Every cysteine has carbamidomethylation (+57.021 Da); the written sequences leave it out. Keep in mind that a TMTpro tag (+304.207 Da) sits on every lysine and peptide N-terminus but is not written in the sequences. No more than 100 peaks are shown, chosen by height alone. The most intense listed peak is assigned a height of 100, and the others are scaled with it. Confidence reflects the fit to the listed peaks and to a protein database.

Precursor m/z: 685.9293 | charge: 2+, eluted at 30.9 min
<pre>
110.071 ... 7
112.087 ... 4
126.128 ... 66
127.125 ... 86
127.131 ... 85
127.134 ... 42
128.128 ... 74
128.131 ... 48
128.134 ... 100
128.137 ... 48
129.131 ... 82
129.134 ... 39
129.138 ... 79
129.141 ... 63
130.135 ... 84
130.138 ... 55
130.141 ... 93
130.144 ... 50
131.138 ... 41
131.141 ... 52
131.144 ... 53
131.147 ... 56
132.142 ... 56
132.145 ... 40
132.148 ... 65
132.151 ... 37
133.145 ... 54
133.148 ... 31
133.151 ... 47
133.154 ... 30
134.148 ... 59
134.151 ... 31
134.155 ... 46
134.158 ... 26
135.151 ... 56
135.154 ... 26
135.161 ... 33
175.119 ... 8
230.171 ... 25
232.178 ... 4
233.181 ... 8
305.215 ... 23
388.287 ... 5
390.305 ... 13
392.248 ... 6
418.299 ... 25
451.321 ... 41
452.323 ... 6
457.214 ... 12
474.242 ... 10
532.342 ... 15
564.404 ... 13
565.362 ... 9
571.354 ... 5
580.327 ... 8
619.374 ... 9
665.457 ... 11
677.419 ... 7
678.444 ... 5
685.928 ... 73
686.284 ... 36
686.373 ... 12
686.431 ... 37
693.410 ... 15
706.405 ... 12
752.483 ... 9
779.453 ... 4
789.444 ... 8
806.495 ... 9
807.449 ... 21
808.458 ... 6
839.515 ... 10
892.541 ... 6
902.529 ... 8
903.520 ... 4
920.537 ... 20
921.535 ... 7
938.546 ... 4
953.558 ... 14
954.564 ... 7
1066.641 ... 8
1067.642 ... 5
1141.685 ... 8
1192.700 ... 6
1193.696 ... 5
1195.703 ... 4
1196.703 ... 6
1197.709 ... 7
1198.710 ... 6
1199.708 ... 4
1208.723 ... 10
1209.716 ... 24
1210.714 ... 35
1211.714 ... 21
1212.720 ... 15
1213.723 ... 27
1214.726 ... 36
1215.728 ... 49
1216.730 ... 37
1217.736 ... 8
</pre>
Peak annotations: y1 +K 451.321, y2 +I 564.404, y3 +T 665.457, y4 +S 752.483, y5 +S 839.515, y6 +N 953.558, b1 +L 418.299, b2 +N 532.342, b3 +S 619.374, b4 +S 706.405, b5 +T 807.449, b6 +I 920.537, b5-H2O 789.444, b6-H2O 902.529, a1 390.305, a6 892.541, precursor-NH3²⁺ 677.419, precursor²⁺ 685.928, intact tag 305.215, reporter ion 126.128, reporter ion 127.125, reporter ion 127.131, reporter ion 127.134, reporter ion 128.128, reporter ion 128.131, reporter ion 128.134, reporter ion 128.137, reporter ion 129.131, reporter ion 129.134, reporter ion 129.138, reporter ion 129.141, reporter ion 130.135, reporter ion 130.138, reporter ion 130.141, reporter ion 130.144, reporter ion 131.138, reporter ion 131.141, reporter ion 131.144, reporter ion 131.147, reporter ion 132.142, reporter ion 132.145, reporter ion 132.148, reporter ion 132.151, reporter ion 133.145, reporter ion 133.148, reporter ion 133.151, reporter ion 133.154, reporter ion 134.148, reporter ion 134.151, reporter ion 134.155, reporter ion 134.158, reporter ion 135.151, reporter ion 135.154, reporter ion 135.161, y1+i 452.323, precursor²⁺+i 686.431, b5+i 808.458, b6+i 921.535, y6+i 954.564
Possible peptides:
  LNSSTIK, confident, 99%
Monoisotopic mass: 1369.8426 Da; Error: +1.0 ppm; Backbone bonds with an ion: 6 of 6; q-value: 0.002; Source protein: Lysosome-associated membrane glycoprotein 2 (LAMP2, P13473); Protein positions: 274-280; Species: Homo sapiens; Order not shown by the fragments: none

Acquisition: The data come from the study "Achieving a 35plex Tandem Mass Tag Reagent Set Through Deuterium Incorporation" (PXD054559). Material from Homo sapiens was analysed. Sample details: material: cells. Protease used: trypsin. Acquired with HCD fragmentation.